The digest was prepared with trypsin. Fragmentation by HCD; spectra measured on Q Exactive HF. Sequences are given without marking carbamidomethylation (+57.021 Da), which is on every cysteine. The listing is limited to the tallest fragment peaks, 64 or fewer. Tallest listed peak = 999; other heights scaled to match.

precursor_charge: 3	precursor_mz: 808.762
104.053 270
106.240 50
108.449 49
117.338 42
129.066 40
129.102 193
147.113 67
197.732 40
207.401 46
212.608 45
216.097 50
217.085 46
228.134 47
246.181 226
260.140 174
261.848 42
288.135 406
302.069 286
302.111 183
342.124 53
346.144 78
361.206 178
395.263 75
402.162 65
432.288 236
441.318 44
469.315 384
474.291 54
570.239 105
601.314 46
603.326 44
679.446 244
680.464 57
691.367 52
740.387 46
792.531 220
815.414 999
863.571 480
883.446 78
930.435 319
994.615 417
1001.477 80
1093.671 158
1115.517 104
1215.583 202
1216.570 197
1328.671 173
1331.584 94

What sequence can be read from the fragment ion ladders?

Precursor at m/z 808.762 and 3+, hence neutral mass 2423.264 Da.

y ions, from the C-terminus, starting at water plus a proton (19.018):
y1 147.113: +128.095 = K
y2 246.181: +99.068 = V
y3 361.206: +115.025 = D
y4 474.291: +113.085 = L/I
y5 603.326: +129.035 = E
y7 815.414: +212.088 = tentatively D + P, order unknown
y8 930.435: +115.021 = D
y9 1001.477: +71.042 = A
y10 1115.517: +114.040 = N
y11 1216.570: +101.053 = T
y12 1331.584: +115.014 = D
Whole peptide (MH+) minus the last y ion: 1092.69 = a gap, left open

b series from the N-terminal end, starting value H+ (1.007):
b(n) 469.315: +468.308 = a gap, left open
b(n) 679.446: +210.131 = tentatively L/I + P, order unknown
b(n) 792.531: +113.085 = L/I
b(n) 863.571: +71.040 = A
b(n) 994.615: +131.044 = M
b(n) 1093.671: +99.056 = V

So far the sequence reads <gap 468.308><gap 210.131>LAMVDTNAD<gap 212.088>ELDVK, with masses in place of the unread parts. L = Leu or Ile.

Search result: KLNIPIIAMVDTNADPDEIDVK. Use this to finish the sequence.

- KLNI: calculated 468.306, observed 468.308
- PI: calculated 210.137, observed 210.131
- PD: calculated 212.080, observed 212.088
Peptide mass: 2423.262 Da (calculated).

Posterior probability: 99%
Fragment ions: 815.414: y7+ | 863.571: b8+ | 994.615: b9+ | 469.315: b4+ | 930.435: y8+ | 104.053: immonium M | 679.446: b6+ | 432.288: b8++ | 246.181: y2+ | 792.531: b7+ | 1216.570: y11+ | 129.102: y1-H2O+ | 361.206: y3+ | 1093.671: b10+ | 570.239: int PDEID | 1115.517: y10+ | 1331.584: y12+ | 1001.477: y9+ | 346.144: int MVD | 395.263: int PIIA | 147.113: y1+ | 402.162: int DTNA | 474.291: y4+ | 216.097: int TN | 228.134: int LN | 441.318: a4+ | 603.326: y5+